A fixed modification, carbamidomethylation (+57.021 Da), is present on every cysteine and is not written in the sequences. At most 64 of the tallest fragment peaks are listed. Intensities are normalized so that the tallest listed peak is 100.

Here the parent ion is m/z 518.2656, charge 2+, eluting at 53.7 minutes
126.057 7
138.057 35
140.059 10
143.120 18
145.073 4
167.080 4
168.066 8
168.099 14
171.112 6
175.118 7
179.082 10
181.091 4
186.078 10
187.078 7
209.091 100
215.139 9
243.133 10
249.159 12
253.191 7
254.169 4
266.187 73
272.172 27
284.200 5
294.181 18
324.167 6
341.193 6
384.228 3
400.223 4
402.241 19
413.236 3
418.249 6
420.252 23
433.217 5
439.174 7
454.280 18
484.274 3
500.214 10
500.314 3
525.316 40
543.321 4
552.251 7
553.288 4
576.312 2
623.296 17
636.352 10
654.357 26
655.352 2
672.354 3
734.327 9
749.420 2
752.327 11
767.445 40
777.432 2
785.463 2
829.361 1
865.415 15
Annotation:
175.12,y1 +R
272.17,y2 +P
439.17,y3 +S(+79.97)
552.25,y4 +L
623.30,y5 +A
752.33,y6 +E
865.42,y7 +L
433.22,y7^2+
171.11,b2 +GI
284.20,b3 +L
413.24,b4 +E
484.27,b5 +A
341.19,y3-H3PO4
454.28,y4-H3PO4
525.32,y5-H3PO4
654.36,y6-H3PO4
734.33,y6-H2O
767.45,y7-H3PO4
384.23,y7-H3PO4^2+
266.19,b3-H2O
143.12,a2
215.14,LE-CO internal
243.13,LE internal
Match: GILEALS(+79.97)PR, confident
Modifications: phosphorylation on S7 | Matched intensity: 51% | Bond coverage: 7 of 8 | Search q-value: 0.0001 | Neutral mass: 1034.517 Da

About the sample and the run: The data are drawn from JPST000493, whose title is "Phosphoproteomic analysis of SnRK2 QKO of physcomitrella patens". Sample details: organism: Physcomitrella patens. Protein cleavage by trypsin. Mass spectrometer: TripleTOF 5600.